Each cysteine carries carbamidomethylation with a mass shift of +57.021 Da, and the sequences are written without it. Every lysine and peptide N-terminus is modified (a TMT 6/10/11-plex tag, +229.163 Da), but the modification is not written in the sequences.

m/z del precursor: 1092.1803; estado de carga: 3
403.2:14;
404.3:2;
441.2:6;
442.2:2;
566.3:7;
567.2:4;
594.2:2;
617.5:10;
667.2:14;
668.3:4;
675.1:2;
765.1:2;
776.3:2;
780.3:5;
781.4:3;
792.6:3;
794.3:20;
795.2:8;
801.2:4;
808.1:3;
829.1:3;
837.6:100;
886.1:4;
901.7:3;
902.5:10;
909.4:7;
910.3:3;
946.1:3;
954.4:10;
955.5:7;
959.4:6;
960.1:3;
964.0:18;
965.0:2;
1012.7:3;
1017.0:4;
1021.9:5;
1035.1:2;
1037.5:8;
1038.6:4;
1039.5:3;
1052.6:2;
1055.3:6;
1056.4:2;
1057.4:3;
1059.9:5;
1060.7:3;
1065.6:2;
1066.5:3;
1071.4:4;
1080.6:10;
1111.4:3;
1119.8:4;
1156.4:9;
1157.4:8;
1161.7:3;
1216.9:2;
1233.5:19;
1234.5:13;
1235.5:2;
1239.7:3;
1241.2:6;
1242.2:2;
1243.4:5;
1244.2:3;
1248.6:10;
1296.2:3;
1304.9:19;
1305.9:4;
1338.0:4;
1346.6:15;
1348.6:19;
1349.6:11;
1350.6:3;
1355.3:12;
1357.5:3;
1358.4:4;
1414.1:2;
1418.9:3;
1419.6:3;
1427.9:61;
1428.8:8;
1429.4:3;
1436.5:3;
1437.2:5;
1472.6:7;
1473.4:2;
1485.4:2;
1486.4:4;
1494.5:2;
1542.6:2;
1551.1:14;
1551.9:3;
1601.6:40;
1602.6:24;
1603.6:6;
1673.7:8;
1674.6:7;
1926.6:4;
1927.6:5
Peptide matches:
1. SYNSICTTSNDEPDLDPVQELTYDLR 0.99
Molecular formula: C136[13C]4H217N34[15N]O53S
Error: +0.1 ppm
Intensity explained: 70%
Bond coverage: 18 of 25
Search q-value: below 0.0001
From protein: WD repeat-containing protein 11 (Wdr11, Q8K1X1)
Residues whose order the peaks leave open: S1-N3, S4-I5, P13-L15, P17-V18, D24-L25
Labelled peaks: {"403.2": "y3", "404.3": "y3 isotope", "594.2": "b3", "617.5": "y10^2", "667.2": "y5", "668.3": "y5 isotope", "776.3": "b5-H2O", "780.3": "y6", "794.3": "b5", "795.2": "b5 isotope", "837.6": "y14^2", "909.4": "y7", "910.3": "y7 isotope", "954.4": "b6", "955.5": "b6 isotope", "959.4": "y16^2", "964.0": "b15^2", "1037.5": "y8", "1038.6": "y8 isotope", "1055.3": "b7", "1056.4": "b7 isotope", "1059.9": "y18^2", "1156.4": "b8", "1233.5": "y10", "1234.5": "y10 isotope", "1243.4": "b9", "1304.9": "b21^2", "1346.6": "b22-H2O^2 or b22-NH3^2", "1348.6": "y11", "1349.6": "y11 isotope", "1355.3": "b22^2", "1357.5": "b10", "1427.9": "b23-H2O^2", "1436.5": "b23^2", "1472.6": "b11", "1551.1": "b25^2", "1601.6": "b12", "1602.6": "b12 isotope", "1673.7": "y14", "1674.6": "y14 isotope"}

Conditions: Source species: Mus musculus. Proteins were cut into peptides with trypsin. Peptide fragmentation: CID. MS2 resolution: low (0.5 m/z tolerance).